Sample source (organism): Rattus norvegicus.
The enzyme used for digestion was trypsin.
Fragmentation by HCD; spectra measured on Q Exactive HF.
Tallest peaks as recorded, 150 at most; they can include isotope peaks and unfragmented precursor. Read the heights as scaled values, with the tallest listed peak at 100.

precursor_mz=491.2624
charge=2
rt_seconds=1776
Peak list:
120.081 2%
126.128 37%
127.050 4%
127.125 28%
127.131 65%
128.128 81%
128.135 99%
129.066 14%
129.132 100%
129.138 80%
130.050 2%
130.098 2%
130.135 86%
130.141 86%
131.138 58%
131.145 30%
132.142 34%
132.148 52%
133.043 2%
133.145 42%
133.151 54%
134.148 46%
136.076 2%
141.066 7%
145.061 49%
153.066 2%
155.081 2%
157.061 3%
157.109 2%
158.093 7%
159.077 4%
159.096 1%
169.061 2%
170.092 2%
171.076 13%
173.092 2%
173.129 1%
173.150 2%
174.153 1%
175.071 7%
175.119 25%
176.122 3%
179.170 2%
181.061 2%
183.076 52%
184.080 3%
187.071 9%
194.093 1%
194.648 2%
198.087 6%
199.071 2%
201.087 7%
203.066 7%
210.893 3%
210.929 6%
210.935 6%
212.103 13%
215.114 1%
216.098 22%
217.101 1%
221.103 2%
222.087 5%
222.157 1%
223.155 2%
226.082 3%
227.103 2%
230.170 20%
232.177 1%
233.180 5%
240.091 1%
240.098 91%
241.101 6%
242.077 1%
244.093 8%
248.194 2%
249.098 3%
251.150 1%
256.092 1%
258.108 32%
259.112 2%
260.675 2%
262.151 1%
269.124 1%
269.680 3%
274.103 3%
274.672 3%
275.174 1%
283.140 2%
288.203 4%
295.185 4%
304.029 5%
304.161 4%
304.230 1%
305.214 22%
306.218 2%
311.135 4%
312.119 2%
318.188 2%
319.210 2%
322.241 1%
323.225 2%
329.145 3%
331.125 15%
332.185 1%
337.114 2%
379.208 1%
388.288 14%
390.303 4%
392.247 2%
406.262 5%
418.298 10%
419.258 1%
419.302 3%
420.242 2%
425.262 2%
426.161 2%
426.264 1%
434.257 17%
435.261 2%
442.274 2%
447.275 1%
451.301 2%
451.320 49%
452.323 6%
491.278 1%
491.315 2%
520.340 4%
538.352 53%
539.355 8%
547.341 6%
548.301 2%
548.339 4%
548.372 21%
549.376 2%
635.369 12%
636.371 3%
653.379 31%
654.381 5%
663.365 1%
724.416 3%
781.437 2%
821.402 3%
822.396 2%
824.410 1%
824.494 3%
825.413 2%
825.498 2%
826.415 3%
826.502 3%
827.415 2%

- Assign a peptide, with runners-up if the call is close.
  (ac)-ASGADSK(tmtpro)
Confidence: secure
Runners-up: -

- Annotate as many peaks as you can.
  451.320	y1
538.352	y2
653.379	y3
724.416	y4
781.437	y5
201.087	b2
258.108	b3
329.145	b4
520.340	y2-H2O
635.369	y3-H2O
183.076	b2-H2O
240.098	b3-H2O
311.135	b4-H2O
426.161	b5-H2O
173.092	a2
127.050	int. SG-H2O
129.066	int. GA
145.061	int. SG
159.077	int. AD-CO
175.071	int. DS-CO
187.071	int. AD
198.087	int. SGA-H2O
203.066	int. DS
216.098	int. SGA
244.093	int. GAD
256.092	int. ADS-H2O
274.103	int. ADS
331.125	int. SGAD
305.214	cleaved tag
126.128	tag reporter
127.125	tag reporter
127.131	tag reporter
128.128	tag reporter
128.135	tag reporter
129.132	tag reporter
129.138	tag reporter
130.135	tag reporter
130.141	tag reporter
131.138	tag reporter
131.145	tag reporter
132.142	tag reporter
132.148	tag reporter
133.145	tag reporter
133.151	tag reporter
134.148	tag reporter
184.080	b2-H2O isotope
217.101	int. SGA isotope
241.101	b3-H2O isotope
259.112	b3 isotope
306.218	cleaved tag isotope
452.323	y1 isotope
539.355	y2 isotope
636.371	y3-H2O isotope
654.381	y3 isotope

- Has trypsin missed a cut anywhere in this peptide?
  None were missed.

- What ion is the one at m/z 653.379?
  Ion y3 is the peak at m/z 653.379: the last 3 residues (DSK), charge 1+.

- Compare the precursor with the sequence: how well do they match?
  The calculated m/z is 491.2622, so the error is +0.3 ppm.